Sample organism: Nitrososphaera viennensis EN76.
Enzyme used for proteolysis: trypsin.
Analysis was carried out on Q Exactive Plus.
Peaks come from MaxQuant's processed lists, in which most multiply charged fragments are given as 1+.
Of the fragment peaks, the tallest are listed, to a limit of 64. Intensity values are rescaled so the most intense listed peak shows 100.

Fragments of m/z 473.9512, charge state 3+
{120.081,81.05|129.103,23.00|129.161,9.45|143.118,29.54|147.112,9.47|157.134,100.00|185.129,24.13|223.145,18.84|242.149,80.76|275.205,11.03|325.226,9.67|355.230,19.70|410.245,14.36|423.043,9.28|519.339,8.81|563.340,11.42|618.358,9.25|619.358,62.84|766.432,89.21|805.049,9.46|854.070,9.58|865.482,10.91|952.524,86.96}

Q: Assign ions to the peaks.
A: [(120.081, "imm(F)"), (129.103, "y1-H2O"), (147.112, "y1"), (157.134, "a2"), (185.129, "b2"), (242.149, "b3"), (275.205, "y2"), (355.230, "b4"), (618.358, "y12 2+"), (619.358, "y6"), (766.432, "y7"), (865.482, "y8"), (952.524, "y9")]

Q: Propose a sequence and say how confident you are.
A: LAGLLSVFGGMVKK (confidence 0.99)

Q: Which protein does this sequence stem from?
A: Putative polyketide cyclase/dehydrase (NVIE_011330, A0A060HFH4), residues 108 to 121.